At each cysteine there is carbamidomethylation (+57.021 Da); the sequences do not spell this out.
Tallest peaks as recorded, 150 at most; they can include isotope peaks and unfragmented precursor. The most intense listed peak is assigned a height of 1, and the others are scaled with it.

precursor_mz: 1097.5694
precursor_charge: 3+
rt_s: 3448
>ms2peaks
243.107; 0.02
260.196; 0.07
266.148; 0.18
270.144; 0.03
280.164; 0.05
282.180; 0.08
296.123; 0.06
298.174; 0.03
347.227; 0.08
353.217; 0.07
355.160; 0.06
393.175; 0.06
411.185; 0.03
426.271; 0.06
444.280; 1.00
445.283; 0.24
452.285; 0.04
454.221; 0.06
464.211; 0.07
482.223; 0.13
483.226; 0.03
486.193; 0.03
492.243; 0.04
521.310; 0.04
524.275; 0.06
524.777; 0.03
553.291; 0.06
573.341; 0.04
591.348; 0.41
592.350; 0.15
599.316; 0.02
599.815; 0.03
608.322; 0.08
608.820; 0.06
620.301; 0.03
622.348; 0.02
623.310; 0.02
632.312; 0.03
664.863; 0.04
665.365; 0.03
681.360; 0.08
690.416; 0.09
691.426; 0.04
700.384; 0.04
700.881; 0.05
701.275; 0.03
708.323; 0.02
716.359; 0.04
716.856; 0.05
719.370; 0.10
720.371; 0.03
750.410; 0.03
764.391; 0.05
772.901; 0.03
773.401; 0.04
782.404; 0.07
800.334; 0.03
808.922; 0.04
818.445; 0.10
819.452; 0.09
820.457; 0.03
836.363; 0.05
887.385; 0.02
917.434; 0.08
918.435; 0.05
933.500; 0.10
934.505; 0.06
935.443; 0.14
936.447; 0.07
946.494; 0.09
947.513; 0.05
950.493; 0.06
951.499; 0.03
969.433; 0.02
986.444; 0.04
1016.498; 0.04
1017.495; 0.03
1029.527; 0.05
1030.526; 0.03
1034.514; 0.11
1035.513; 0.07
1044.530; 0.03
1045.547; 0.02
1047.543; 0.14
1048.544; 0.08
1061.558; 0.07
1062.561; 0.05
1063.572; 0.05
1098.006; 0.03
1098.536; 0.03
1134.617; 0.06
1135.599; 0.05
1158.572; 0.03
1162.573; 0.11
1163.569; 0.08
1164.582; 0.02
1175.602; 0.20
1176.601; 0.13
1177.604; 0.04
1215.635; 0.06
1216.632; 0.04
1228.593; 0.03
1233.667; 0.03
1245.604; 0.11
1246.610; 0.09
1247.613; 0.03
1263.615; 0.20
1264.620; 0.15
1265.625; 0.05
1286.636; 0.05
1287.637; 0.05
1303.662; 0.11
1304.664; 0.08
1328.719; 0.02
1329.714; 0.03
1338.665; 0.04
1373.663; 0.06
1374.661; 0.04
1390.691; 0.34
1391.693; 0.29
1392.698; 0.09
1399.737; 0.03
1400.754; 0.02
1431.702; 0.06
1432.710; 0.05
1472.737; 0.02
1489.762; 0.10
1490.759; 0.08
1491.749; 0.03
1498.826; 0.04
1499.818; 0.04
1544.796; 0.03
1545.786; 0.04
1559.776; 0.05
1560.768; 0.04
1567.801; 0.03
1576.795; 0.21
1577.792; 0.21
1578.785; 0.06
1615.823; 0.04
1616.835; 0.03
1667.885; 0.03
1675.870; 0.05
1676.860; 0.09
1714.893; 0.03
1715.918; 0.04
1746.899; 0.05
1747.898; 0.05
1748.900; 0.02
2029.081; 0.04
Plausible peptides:
  ESPPAPEQVVQTPALAVSVSQNQNEVFPSLK (firm, 99%)
Modifications: none
Elemental formula: C145H232N38O49
Monoisotopic mass: 3289.6830 Da
Error: +1.0 ppm
Explained intensity: 72%
Backbone bonds with an ion: 22 of 30
Precursor neutral mass: 3289.686 Da
Fragment matches: 243.107 internal-QN, 260.196 y2, 266.148 internal-PPA, 270.144 internal-TPA, 280.164 internal-PSL-H2O, 282.180 internal-PAL, 296.123 b3-H2O, 298.174 internal-PSL, 347.227 y3, 353.217 internal-PALA, 355.160 internal-PEQ, 393.175 b4-H2O, 411.185 b4, 426.271 y4-H2O, 444.280 y4, 445.283 y4 isotope, 452.285 internal-PALAV, 464.211 b5-H2O, 482.223 b5, 483.226 b5 isotope, 486.193 internal-NQNE, 492.243 internal-PPAPE, 573.341 y5-H2O, 591.348 y5, 592.350 y5 isotope, 620.301 internal-PPAPEQ, 690.416 y6, 708.323 b7, 917.434 b9-H2O, 918.435 b9-H2O isotope, 933.500 y8, 934.505 y8 isotope, 935.443 b9, 936.447 b9 isotope, 1016.498 b10-H2O, 1017.495 b10-H2O isotope, 1034.514 b10, 1035.513 b10 isotope, 1044.530 y9-NH3, 1061.558 y9, 1062.561 y9 isotope, 1063.572 y9 2nd isotope, 1158.572 y10-NH3, 1162.573 b11, 1163.569 b11 isotope, 1164.582 b11 2nd isotope, 1175.602 y10, 1176.601 y10 isotope, 1177.604 y10 2nd isotope, 1245.604 b12-H2O, 1246.610 b12-H2O isotope, 1247.613 b12-H2O 2nd isotope, 1263.615 b12, 1264.620 b12 isotope, 1265.625 b12 2nd isotope, 1286.636 y11-NH3, 1287.637 y11-NH3 isotope, 1303.662 y11, 1304.664 y11 isotope, 1373.663 y12-NH3, 1374.661 y12-NH3 isotope, 1390.691 y12, 1391.693 y12 isotope, 1392.698 y12 2nd isotope, 1431.702 b14, 1432.710 b14 isotope, 1472.737 y13-NH3, 1489.762 y13, 1490.759 y13 isotope, 1544.796 b15, 1559.776 y14-NH3, 1560.768 y14-NH3 isotope, 1576.795 y14, 1577.792 y14 isotope, 1578.785 y14 2nd isotope, 1615.823 b16, 1616.835 b16 isotope, 1675.870 y15, 1676.860 y15 isotope, 1714.893 b17, 1746.899 y16, 1747.898 y16 isotope, 1748.900 y16 2nd isotope

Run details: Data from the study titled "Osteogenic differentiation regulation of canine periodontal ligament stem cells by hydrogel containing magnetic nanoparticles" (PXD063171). Source organism: Canis lupus lupus. Experimental condition: material: periodontal ligament stem cells. The digesting enzyme was trypsin. The instrument was Q Exactive.